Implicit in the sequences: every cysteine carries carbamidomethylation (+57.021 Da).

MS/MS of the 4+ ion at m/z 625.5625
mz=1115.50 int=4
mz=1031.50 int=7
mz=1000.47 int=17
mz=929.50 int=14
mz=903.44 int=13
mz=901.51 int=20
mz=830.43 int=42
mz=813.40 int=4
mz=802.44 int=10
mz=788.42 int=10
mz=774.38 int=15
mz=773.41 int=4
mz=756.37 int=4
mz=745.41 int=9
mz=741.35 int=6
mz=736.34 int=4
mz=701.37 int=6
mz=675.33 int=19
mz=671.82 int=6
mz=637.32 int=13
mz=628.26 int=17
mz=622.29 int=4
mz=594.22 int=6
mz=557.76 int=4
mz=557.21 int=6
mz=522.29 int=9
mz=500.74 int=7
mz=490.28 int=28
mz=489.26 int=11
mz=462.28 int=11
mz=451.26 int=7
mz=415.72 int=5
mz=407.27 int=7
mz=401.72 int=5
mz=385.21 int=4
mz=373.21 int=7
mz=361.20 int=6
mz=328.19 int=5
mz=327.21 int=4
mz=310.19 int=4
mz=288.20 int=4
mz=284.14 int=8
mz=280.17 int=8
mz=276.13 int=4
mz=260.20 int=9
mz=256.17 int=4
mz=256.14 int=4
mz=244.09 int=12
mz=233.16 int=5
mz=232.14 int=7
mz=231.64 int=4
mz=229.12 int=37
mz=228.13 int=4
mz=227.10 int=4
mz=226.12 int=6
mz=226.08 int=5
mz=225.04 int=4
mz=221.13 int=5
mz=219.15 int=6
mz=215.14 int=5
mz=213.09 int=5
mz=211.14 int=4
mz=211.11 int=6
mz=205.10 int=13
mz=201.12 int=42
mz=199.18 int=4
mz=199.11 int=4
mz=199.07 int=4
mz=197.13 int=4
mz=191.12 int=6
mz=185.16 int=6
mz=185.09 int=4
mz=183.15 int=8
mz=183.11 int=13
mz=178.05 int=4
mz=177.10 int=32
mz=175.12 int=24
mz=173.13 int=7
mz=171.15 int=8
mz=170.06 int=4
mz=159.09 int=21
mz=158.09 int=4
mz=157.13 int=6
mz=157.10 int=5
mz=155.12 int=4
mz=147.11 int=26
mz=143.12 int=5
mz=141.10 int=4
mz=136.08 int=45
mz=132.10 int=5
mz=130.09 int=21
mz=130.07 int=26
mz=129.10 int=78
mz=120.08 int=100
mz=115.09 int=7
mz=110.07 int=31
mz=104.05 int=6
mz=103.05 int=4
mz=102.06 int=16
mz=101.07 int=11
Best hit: GRLYPWGVVEVENPEHN[Deamidated]DFLK [secure]
Formula: C115H167N29O34 | Calculated mass: 2498.2230 Da | Share of listed intensity explained: 53% | Source protein: Septin-2 (SEPTIN2, Q15019) | Position in protein: 255-275 | Observed mass: 2498.221 Da | Order taken from the database: G1-L3, P5-W6, P14-E15
Peak annotations: imm(E) = 102.06, imm(H) = 110.07, imm(F) = 120.08, y1-H2O+ = 129.10, y1-NH3+ = 130.09, imm(Y) = 136.08, y1+ = 147.11, imm(W) = 159.09, int(GVV) = 256.17, y2+ = 260.20, b3-NH3+ = 310.19, b3+ = 327.21, int(VVE) = 328.19, int(GVVE) = 385.21, y3+ = 407.27, b7++ = 415.72, a4+ = 462.28, b4+ = 490.28, y8++ = 500.74, y4+ = 522.29, y9++ = 557.76, int(PEHN[Deamidated]D) = 594.22, y10++ = 622.29, y5+ = 637.32, y11++ = 671.82, y12++ = 736.34, a6+ = 745.41, b6-NH3+ = 756.37, b6+ = 773.41, y6+ = 774.38, a7+ = 802.44, b7-NH3+ = 813.40, b7+ = 830.43, a8+ = 901.51, b8+ = 929.50, y8+ = 1000.47

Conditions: Sample origin: Homo sapiens. Recorded for this sample: material: peripheral blood mononuclear cells; treatment: inflammatory stimulation; extract: nuclear proteins; method: Q Exactive LC-MS/MS. The digest was prepared with trypsin. The fragmentation method was HCD.